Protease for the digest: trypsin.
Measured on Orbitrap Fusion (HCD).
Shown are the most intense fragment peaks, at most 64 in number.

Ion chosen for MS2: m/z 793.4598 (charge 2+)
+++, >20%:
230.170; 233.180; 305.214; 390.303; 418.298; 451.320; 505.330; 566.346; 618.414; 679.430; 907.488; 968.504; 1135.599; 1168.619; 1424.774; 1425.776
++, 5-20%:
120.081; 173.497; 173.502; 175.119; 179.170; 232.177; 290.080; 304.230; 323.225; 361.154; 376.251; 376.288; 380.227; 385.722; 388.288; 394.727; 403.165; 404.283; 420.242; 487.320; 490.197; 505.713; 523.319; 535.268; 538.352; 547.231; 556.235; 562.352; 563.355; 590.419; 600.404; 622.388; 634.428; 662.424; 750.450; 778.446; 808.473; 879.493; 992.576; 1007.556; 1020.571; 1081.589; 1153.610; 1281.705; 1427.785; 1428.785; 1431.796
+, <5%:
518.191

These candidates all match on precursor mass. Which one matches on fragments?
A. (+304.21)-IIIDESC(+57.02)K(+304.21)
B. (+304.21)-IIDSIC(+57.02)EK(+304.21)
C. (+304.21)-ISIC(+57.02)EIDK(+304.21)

Answer: C

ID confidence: 99%
Fragment ions: 290.08 -> int C(+57.02)E, 305.21 -> tag ion, 361.15 -> int SIC(+57.02), 390.30 -> a(1), 403.17 -> int IC(+57.02)E, 418.30 -> b(1), 451.32 -> y(1), 487.32 -> b(2)-H2O, 490.20 -> int SIC(+57.02)E, 505.33 -> b(2), 518.19 -> int C(+57.02)EID, 566.35 -> y(2), 590.42 -> a(3), 600.40 -> b(3)-H2O, 618.41 -> b(3), 679.43 -> y(3), 750.45 -> a(4), 778.45 -> b(4), 808.47 -> y(4), 879.49 -> a(5), 907.49 -> b(5), 968.50 -> y(5), 992.58 -> a(6), 1020.57 -> b(6), 1081.59 -> y(6), 1135.60 -> b(7), 1168.62 -> y(7)